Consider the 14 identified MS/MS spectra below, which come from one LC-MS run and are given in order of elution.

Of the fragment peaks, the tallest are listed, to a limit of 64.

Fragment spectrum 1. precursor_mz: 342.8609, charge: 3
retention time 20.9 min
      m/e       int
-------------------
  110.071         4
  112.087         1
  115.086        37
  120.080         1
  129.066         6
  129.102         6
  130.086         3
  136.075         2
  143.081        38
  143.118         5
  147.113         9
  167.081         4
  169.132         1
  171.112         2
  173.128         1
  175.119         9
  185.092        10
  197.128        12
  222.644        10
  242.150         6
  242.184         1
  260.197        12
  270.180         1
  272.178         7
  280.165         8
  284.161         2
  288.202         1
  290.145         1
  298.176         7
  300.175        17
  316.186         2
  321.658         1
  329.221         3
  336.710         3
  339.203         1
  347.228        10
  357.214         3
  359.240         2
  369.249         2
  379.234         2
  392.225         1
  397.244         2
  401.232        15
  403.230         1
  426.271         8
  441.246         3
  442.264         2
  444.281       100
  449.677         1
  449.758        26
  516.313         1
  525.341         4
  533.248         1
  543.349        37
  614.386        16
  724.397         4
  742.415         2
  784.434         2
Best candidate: GAPERILDR
Certainty: fairly high, 90%
Modified residues: none; Share of listed intensity explained: 18%
Labelled peaks: [(112.09, "immonium R-NH3"), (129.07, "b_2"), (175.12, "y_1"), (290.15, "y_2"), (300.18, "y_7 3+"), (336.71, "y_5 2+"), (392.23, "y_6-H2O 2+"), (401.23, "y_6 2+"), (403.23, "y_3"), (441.25, "y_7-NH3 2+"), (449.76, "y_7 2+"), (516.31, "y_4"), (784.43, "y_6-NH3")]
Apparently also in the isolation window: AAVPSIK (2+), giving b_2 143.08, y_1 147.11, b_3 242.15, y_2 260.20, b_4 339.20, y_3 347.23, y_4 444.28, y_5 543.35, y_6 614.39

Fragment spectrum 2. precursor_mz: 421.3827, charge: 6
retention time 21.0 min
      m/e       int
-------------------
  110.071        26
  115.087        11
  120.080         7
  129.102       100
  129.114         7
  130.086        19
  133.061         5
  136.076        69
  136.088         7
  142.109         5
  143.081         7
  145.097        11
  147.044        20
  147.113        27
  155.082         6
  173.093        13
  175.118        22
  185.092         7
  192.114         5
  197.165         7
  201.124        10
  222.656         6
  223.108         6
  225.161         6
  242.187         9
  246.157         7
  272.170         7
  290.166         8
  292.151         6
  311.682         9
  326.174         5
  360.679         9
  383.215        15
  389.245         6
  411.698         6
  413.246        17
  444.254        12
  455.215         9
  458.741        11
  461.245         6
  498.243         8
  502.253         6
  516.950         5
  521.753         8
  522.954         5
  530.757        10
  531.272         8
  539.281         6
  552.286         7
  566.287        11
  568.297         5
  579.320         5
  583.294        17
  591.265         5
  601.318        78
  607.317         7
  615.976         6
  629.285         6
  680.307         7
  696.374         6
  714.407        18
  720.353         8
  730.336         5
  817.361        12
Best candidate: SRLSYAGGRPPSYAGSPVHHAAER
Certainty: fairly high, 90%
Modified residues: none; Share of listed intensity explained: 28%
Labelled peaks: [(110.07, "immonium H"), (129.11, "immonium R"), (136.08, "immonium Y"), (175.12, "y_1"), (292.15, "y_5 2+"), (360.68, "y_6 2+"), (444.25, "b_4"), (458.74, "y_8 2+"), (502.25, "y_9 2+"), (521.75, "y_10-H2O 2+"), (566.29, "y_11 2+"), (583.29, "y_5"), (607.32, "b_5"), (615.98, "y_18 3+"), (720.35, "y_6")]

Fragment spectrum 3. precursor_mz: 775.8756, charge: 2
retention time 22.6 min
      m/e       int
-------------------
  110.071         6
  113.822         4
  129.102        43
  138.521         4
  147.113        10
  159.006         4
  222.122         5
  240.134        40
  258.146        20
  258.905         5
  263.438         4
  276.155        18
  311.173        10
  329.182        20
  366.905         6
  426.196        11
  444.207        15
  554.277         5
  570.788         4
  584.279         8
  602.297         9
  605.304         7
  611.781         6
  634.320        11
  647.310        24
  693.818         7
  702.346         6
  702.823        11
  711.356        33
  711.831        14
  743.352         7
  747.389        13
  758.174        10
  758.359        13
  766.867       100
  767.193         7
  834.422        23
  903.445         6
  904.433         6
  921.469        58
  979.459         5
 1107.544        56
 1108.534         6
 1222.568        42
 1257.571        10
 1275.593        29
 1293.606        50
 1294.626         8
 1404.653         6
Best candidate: EKADWSSLSRDEK
Certainty: high, 99%
Modified residues: none; Share of listed intensity explained: 84%
Labelled peaks: [(129.10, "y_1-H2O"), (147.11, "y_1"), (240.13, "b_2-H2O"), (258.15, "b_2"), (276.16, "y_2"), (311.17, "b_3-H2O"), (329.18, "b_3"), (426.20, "b_4-H2O"), (444.21, "b_4"), (554.28, "y_9 2+"), (611.78, "y_10 2+"), (634.32, "y_5"), (647.31, "y_11 2+"), (693.82, "b_12-H2O 2+"), (702.35, "y_12-H2O 2+"), (702.82, "b_12 2+"), (711.36, "y_12 2+"), (747.39, "y_6"), (766.87, "parent-H2O 2+"), (834.42, "y_7"), (903.45, "y_8-H2O"), (904.43, "y_8-NH3"), (921.47, "y_8"), (1107.54, "y_9"), (1222.57, "y_10"), (1257.57, "b_11-H2O"), (1275.59, "b_11"), (1293.61, "y_11"), (1404.65, "b_12")]

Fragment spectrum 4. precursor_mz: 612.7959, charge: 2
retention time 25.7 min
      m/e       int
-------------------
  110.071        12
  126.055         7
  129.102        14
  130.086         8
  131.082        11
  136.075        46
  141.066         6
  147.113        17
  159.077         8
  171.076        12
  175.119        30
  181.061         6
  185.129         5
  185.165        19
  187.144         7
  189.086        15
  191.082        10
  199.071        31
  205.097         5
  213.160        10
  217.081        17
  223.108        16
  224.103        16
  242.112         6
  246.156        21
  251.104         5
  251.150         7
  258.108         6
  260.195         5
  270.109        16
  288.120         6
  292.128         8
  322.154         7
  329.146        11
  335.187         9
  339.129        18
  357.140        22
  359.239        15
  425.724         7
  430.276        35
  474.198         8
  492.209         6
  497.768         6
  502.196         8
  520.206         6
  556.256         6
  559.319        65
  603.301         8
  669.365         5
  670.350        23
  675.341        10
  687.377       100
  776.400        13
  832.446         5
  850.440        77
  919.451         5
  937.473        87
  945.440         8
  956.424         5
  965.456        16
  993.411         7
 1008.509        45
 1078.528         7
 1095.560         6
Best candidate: ESASYQEALAR
Certainty: high, 99%
Modified residues: none; Share of listed intensity explained: 72%
Labelled peaks: [(131.08, "int(SA-CO)"), (136.08, "immonium Y"), (141.07, "int(SA-H2O)"), (159.08, "int(SA)"), (175.12, "y_1"), (185.13, "int(AL)"), (189.09, "a_2"), (199.07, "b_2-H2O"), (217.08, "b_2"), (223.11, "int(SY-CO)"), (246.16, "y_2"), (251.10, "int(SY)"), (258.11, "int(QE)"), (270.11, "b_3-H2O"), (288.12, "b_3"), (292.13, "int(YQ)"), (329.15, "int(QEA)"), (335.19, "y_6-H2O 2+"), (357.14, "b_4-H2O"), (359.24, "y_3"), (425.72, "y_7 2+"), (430.28, "y_4"), (492.21, "int(YQEA)"), (520.21, "b_5-H2O"), (559.32, "y_5"), (669.37, "y_6-H2O"), (670.35, "y_6-NH3"), (687.38, "y_6"), (850.44, "y_7"), (937.47, "y_8"), (1008.51, "y_9")]

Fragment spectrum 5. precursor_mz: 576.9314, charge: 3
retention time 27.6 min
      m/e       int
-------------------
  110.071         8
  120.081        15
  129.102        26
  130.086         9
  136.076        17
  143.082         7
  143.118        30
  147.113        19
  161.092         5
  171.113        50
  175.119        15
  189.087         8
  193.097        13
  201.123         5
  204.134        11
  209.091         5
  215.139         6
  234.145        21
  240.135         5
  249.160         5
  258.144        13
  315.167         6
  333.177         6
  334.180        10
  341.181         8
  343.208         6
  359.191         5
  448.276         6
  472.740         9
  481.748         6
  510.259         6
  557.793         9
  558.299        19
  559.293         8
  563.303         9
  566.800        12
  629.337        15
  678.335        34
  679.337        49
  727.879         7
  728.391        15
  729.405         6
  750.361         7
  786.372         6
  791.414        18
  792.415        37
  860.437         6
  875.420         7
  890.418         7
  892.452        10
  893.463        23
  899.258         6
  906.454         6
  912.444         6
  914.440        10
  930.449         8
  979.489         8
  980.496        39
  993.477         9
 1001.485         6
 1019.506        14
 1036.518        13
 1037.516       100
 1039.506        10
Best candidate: GLGEDTYSGVTDC[Carbamidomethyl]ARK
Certainty: fairly high, 90%
Modified residues: carbamidomethylation on C13; Share of listed intensity explained: 19%
Labelled peaks: [(129.10, "y_1-H2O"), (130.09, "y_1-NH3"), (136.08, "immonium Y"), (143.12, "a_2"), (147.11, "y_1"), (171.11, "b_2"), (750.36, "y_6"), (993.48, "y_9")]

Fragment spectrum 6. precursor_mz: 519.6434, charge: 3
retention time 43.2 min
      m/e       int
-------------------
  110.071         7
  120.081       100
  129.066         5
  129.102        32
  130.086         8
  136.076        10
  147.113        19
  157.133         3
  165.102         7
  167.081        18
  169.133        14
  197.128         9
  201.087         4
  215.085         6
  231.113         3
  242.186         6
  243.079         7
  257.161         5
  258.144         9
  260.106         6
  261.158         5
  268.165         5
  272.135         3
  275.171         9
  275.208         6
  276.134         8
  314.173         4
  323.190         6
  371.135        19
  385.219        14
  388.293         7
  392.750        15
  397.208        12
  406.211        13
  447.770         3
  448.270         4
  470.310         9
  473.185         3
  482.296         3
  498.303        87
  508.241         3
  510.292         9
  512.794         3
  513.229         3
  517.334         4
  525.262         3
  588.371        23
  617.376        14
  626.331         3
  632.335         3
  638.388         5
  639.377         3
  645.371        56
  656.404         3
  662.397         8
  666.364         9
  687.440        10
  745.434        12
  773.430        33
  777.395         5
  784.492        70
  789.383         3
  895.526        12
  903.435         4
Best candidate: RDLLFQPVAELKK
Certainty: high, 99%
Modified residues: none; Share of listed intensity explained: 77%
Labelled peaks: [(120.08, "immonium F"), (129.10, "y_1-H2O"), (130.09, "y_1-NH3"), (147.11, "y_1"), (169.13, "int(PV-CO)"), (197.13, "int(PV)"), (201.09, "int(AE)"), (242.19, "int(LK)"), (261.16, "int(LF)"), (268.17, "int(PVA)"), (272.14, "b_2"), (275.21, "y_2"), (276.13, "int(FQ)"), (314.17, "int(AEL)"), (323.19, "b_5 2+"), (385.22, "b_3"), (388.29, "y_3"), (392.75, "y_7 2+"), (397.21, "int(PVAE)"), (447.77, "y_8-H2O 2+"), (448.27, "y_8-NH3 2+"), (470.31, "a_4"), (498.30, "b_4"), (510.29, "int(PVAEL)"), (517.33, "y_4"), (588.37, "y_5"), (617.38, "a_5"), (638.39, "int(PVAELK)"), (645.37, "b_5"), (687.44, "y_6"), (745.43, "a_6"), (773.43, "b_6"), (784.49, "y_7"), (895.53, "y_8-NH3")]

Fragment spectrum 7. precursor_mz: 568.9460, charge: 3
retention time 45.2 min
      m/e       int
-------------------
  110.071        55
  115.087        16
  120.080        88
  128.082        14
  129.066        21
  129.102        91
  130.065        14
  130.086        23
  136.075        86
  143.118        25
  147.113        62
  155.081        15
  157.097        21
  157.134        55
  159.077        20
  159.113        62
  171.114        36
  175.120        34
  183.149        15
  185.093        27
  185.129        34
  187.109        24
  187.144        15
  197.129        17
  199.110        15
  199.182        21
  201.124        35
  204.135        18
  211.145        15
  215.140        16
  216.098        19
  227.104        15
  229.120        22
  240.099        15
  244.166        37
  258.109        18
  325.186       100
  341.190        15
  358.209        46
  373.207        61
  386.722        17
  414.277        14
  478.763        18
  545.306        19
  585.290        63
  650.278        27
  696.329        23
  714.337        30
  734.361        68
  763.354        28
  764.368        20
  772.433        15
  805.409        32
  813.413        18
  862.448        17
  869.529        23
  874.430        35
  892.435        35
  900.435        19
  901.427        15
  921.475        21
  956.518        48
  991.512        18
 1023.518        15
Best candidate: RYLWDASVEPDPEK
Certainty: high, 99%
Modified residues: none; Share of listed intensity explained: 35%
Labelled peaks: [(129.10, "y_1-H2O"), (130.09, "y_1-NH3"), (136.08, "immonium Y"), (147.11, "y_1"), (187.11, "y_3 2+"), (373.21, "y_3"), (585.29, "y_5"), (696.33, "y_6-H2O"), (714.34, "y_6"), (734.36, "b_5"), (805.41, "b_6"), (813.41, "y_7"), (874.43, "b_7-H2O"), (892.44, "b_7"), (900.44, "y_8"), (991.51, "b_8")]
Apparently also in the isolation window: DRAC[Carbamidomethyl]FLVTDYAPSPDGSIRK (4+), giving b_5 650.28, b_6 763.35, y_7 772.43, y_9 956.52

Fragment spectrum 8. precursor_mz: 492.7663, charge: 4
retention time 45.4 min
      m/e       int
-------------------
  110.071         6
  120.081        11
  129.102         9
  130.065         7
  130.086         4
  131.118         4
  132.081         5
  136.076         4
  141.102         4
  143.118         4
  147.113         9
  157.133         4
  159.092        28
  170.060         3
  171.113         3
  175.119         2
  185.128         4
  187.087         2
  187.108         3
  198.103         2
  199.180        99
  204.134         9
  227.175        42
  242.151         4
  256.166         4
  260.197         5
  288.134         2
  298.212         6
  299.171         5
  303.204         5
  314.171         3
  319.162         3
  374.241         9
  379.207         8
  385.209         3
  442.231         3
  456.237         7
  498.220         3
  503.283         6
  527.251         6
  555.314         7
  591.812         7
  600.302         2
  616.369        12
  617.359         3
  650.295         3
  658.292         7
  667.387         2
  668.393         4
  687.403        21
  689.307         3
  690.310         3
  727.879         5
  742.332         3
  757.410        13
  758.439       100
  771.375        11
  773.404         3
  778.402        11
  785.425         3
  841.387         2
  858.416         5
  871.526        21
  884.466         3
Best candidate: LIWTSNRNVILMAHDGK
Certainty: high, 99%
Modified residues: none; Share of listed intensity explained: 43%
Labelled peaks: [(110.07, "immonium H"), (129.10, "y_1-H2O"), (130.09, "y_1-NH3"), (147.11, "y_1"), (159.09, "immonium W"), (187.11, "y_2-NH3"), (199.18, "a_2"), (204.13, "y_2"), (227.18, "b_2"), (288.13, "int(WT)"), (319.16, "y_3"), (527.25, "y_5"), (658.29, "y_6"), (727.88, "y_13 2+"), (771.38, "y_7"), (778.40, "y_14 2+"), (884.47, "y_8")]
Apparently also in the isolation window: ILAALEAVGK (2+), giving b_3 298.21, y_3 303.20, y_4 374.24, y_5 503.28, y_6 616.37, y_7 687.40, y_8 758.44, y_9 871.53

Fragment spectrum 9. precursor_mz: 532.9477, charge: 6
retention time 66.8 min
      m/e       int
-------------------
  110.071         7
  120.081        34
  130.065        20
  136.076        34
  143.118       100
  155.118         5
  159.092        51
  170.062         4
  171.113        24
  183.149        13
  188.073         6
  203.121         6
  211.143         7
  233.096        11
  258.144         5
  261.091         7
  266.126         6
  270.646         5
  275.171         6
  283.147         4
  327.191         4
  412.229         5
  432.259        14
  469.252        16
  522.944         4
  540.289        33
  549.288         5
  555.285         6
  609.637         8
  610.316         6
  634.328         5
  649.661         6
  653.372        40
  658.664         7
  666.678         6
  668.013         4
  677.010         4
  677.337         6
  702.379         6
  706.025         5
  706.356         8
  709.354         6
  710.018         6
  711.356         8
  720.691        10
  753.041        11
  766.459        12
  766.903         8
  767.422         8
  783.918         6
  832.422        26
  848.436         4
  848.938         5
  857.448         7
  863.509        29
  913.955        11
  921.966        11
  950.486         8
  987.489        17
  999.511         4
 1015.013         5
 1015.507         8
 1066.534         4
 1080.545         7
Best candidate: AVMEALREEGFPIRPHYFWPLLAGHQK
Certainty: fairly high, 90%
Modified residues: none; Share of listed intensity explained: 60%
Labelled peaks: [(110.07, "immonium H"), (120.08, "immonium F"), (136.08, "immonium Y"), (143.12, "a_2"), (159.09, "immonium W"), (171.11, "b_2"), (183.15, "int(PI-CO)"), (211.14, "int(PI)"), (233.10, "int(ME-CO)"), (258.14, "y_2-NH3"), (261.09, "int(ME)"), (266.13, "int(HQ)"), (270.65, "y_5 2+"), (275.17, "y_2"), (327.19, "y_6 2+"), (412.23, "y_3"), (432.26, "y_8 2+"), (469.25, "y_4"), (540.29, "y_5"), (653.37, "y_6"), (766.46, "y_7"), (848.94, "b_15 2+"), (863.51, "y_8")]

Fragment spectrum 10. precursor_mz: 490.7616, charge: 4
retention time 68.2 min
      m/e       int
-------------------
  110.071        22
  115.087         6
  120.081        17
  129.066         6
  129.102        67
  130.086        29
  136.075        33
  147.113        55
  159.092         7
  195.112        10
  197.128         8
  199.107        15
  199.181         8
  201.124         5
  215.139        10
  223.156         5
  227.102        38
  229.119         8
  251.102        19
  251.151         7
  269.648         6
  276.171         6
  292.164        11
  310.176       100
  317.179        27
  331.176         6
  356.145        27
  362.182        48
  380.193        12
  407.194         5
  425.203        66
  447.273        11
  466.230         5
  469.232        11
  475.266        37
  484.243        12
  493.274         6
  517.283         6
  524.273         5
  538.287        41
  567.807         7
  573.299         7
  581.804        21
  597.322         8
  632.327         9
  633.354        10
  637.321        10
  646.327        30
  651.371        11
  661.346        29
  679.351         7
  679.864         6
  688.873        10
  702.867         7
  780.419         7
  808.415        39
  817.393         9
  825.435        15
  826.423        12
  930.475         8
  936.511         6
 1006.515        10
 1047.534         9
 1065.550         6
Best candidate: EIHLWFKPEELIDYK
Certainty: high, 99%
Modified residues: none; Share of listed intensity explained: 86%
Labelled peaks: [(110.07, "immonium H"), (120.08, "immonium F"), (129.10, "y_1-H2O"), (130.09, "y_1-NH3"), (136.08, "immonium Y"), (147.11, "y_1"), (159.09, "immonium W"), (199.11, "int(PE-CO)"), (201.12, "int(ID-CO)"), (215.14, "a_2"), (223.16, "int(IH-CO)"), (227.10, "int(PE)"), (229.12, "int(ID)"), (251.15, "int(IH)"), (269.65, "y_4 2+"), (276.17, "int(FK)"), (292.16, "y_2-H2O"), (310.18, "y_2"), (317.18, "y_5-H2O 2+"), (331.18, "b_5-H2O 2+"), (356.15, "int(PEE)"), (362.18, "b_3-H2O"), (380.19, "b_3"), (407.19, "y_3-H2O"), (425.20, "y_3"), (469.23, "int(PEEL)"), (475.27, "b_4-H2O"), (484.24, "int(KPEE)"), (493.27, "b_4"), (517.28, "b_8-H2O 2+"), (538.29, "y_4"), (567.81, "y_9 2+"), (573.30, "y_13 3+"), (581.80, "b_9-H2O 2+"), (632.33, "y_10-H2O 2+"), (633.35, "y_5-H2O"), (646.33, "b_10-H2O 2+"), (651.37, "y_5"), (661.35, "b_5-H2O"), (679.35, "b_5"), (702.87, "b_11-H2O 2+"), (780.42, "y_6"), (808.42, "b_6-H2O"), (826.42, "b_6"), (936.51, "b_7-H2O"), (1006.52, "y_8")]

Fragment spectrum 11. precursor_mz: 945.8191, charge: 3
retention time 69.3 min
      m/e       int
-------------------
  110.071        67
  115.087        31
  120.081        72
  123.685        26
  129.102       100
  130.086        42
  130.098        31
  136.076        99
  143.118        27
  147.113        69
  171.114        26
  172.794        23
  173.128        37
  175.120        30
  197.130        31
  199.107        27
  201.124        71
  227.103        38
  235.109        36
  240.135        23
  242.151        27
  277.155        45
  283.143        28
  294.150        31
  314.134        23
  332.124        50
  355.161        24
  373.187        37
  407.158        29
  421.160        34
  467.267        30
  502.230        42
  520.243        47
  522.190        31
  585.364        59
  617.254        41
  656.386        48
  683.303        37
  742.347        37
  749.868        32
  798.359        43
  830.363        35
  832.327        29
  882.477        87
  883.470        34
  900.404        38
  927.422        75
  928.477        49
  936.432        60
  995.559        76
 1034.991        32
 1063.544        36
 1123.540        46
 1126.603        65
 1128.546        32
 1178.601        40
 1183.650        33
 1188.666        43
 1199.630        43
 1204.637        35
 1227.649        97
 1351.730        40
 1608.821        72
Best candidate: QLRAENGLLMTPC[Carbamidomethyl]YTANFVAPEVLK
Certainty: fairly high, 90%
Modified residues: carbamidomethylation on C13; Share of listed intensity explained: 36%
Labelled peaks: [(120.08, "immonium F"), (129.10, "y_1-H2O"), (130.09, "y_1-NH3"), (136.08, "immonium Y"), (147.11, "y_1"), (242.15, "b_2"), (585.36, "y_5"), (656.39, "y_6"), (882.48, "b_8"), (995.56, "b_9"), (1126.60, "b_10"), (1188.67, "y_11"), (1227.65, "b_11"), (1351.73, "y_12"), (1608.82, "y_14")]

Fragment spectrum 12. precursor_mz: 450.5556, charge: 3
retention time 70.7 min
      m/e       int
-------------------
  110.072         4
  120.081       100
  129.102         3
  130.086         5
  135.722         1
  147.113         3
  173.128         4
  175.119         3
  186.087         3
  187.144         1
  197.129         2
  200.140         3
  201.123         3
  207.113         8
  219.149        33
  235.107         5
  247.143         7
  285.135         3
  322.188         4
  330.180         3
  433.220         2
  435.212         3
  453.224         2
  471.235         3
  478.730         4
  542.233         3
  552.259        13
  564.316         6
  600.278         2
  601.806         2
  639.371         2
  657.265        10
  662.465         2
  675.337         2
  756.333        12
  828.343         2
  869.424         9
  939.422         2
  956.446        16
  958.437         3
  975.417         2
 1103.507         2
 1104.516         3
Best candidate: VFFDTGNYMKK
Certainty: fairly high, 90%
Modified residues: none; Share of listed intensity explained: 63%
Labelled peaks: [(120.08, "immonium F"), (129.10, "y_1-H2O"), (130.09, "y_1-NH3"), (147.11, "y_1"), (219.15, "a_2"), (247.14, "b_2"), (478.73, "y_8 2+"), (552.26, "y_9 2+"), (939.42, "y_8-NH3"), (956.45, "y_8"), (1103.51, "y_9"), (1104.52, "y_9 iso1")]

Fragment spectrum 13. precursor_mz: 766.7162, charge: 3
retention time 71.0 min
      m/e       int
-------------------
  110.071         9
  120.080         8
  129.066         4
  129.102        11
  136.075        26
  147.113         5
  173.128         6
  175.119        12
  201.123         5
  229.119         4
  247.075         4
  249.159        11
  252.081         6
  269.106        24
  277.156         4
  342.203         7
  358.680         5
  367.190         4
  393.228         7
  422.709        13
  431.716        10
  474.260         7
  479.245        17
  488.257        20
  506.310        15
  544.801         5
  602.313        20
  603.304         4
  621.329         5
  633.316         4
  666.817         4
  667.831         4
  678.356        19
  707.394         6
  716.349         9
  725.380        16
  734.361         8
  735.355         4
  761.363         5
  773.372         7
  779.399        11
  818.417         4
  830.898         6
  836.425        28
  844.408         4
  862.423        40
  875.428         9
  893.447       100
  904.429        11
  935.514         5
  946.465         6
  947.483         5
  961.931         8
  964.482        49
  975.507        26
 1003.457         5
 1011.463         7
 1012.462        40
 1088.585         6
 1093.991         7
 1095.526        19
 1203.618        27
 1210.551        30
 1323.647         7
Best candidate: MHPLPGTQLLDMAGGTGDIAFR
Certainty: high, 99%
Modified residues: none; Share of listed intensity explained: 74%
Labelled peaks: [(110.07, "immonium H"), (120.08, "immonium F"), (129.07, "int(AG)"), (175.12, "y_1"), (201.12, "int(LD-CO)"), (229.12, "int(LD)"), (247.08, "int(DM)"), (269.11, "b_2"), (342.20, "int(LLD)"), (358.68, "b_7-H2O 2+"), (393.23, "y_3"), (422.71, "b_8-H2O 2+"), (431.72, "b_8 2+"), (479.25, "b_4"), (488.26, "b_9 2+"), (506.31, "y_4"), (544.80, "b_10 2+"), (602.31, "b_11 2+"), (621.33, "y_5"), (633.32, "b_6"), (667.83, "b_12 2+"), (678.36, "y_6"), (716.35, "b_7-H2O"), (734.36, "b_7"), (779.40, "y_7"), (818.42, "y_8-H2O"), (830.90, "b_17-NH3 2+"), (836.43, "y_8"), (844.41, "b_8-H2O"), (862.42, "b_8"), (875.43, "y_9-H2O"), (893.45, "y_9"), (946.47, "y_10-H2O"), (964.48, "y_10"), (975.51, "b_9"), (1088.59, "b_10"), (1095.53, "y_11"), (1203.62, "b_11"), (1210.55, "y_12"), (1323.65, "y_13")]

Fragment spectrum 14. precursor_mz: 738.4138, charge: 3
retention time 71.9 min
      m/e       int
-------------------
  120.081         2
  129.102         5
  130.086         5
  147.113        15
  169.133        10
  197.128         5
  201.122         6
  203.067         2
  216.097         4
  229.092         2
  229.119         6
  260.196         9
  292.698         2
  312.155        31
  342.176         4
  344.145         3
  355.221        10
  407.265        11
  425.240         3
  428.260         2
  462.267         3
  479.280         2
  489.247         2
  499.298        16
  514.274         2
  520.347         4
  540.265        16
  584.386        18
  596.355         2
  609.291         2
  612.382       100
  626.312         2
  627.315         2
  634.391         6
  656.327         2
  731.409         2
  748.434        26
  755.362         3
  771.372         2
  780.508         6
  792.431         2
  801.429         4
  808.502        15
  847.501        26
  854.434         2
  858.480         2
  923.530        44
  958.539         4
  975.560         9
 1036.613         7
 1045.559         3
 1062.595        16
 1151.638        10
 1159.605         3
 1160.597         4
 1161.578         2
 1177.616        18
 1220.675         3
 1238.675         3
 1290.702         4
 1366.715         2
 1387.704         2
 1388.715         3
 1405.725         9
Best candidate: SRAIAIPVDLDSQVNNLFLK
Certainty: high, 99%
Modified residues: none; Share of listed intensity explained: 94%
Labelled peaks: [(120.08, "immonium F"), (129.10, "y_1-H2O"), (130.09, "y_1-NH3"), (147.11, "y_1"), (169.13, "int(PV-CO)"), (197.13, "int(PV)"), (201.12, "int(DL-CO)"), (203.07, "int(DS)"), (216.10, "int(SQ)"), (229.09, "int(NN)"), (229.12, "int(DL)"), (260.20, "y_2"), (312.16, "int(PVD)"), (342.18, "int(QVN)"), (344.15, "int(DLD)"), (355.22, "b_7 2+"), (407.27, "y_3"), (425.24, "int(IPVD)"), (428.26, "b_4"), (462.27, "b_9 2+"), (489.25, "int(NNLF)"), (499.30, "b_5"), (520.35, "y_4"), (540.27, "int(PVDLD)"), (584.39, "a_6"), (612.38, "b_6"), (634.39, "y_5"), (731.41, "y_6-NH3"), (748.43, "y_6"), (780.51, "a_8"), (792.43, "y_14-H2O 2+"), (801.43, "y_14 2+"), (808.50, "b_8"), (847.50, "y_7"), (923.53, "b_9"), (958.54, "y_8-NH3"), (975.56, "y_8"), (1036.61, "b_10"), (1045.56, "y_9-NH3"), (1062.60, "y_9"), (1151.64, "b_11"), (1159.61, "y_10-H2O"), (1160.60, "y_10-NH3"), (1177.62, "y_10"), (1238.68, "b_12"), (1290.70, "y_11"), (1405.73, "y_12")]

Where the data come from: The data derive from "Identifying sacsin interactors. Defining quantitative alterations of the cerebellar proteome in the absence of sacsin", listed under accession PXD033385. The study covers Homo sapiens and Mus musculus. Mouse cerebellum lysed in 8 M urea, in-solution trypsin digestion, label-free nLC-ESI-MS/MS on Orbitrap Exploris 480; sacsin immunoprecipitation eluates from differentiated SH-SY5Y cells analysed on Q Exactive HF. Recorded for this sample: strain: C57BL/6; material: cerebellum; genotype: wild type; extract: whole tissue lysate (8 M urea); method: Orbitrap Exploris 480. The peptides result from digestion with trypsin. Fragmentation type: HCD.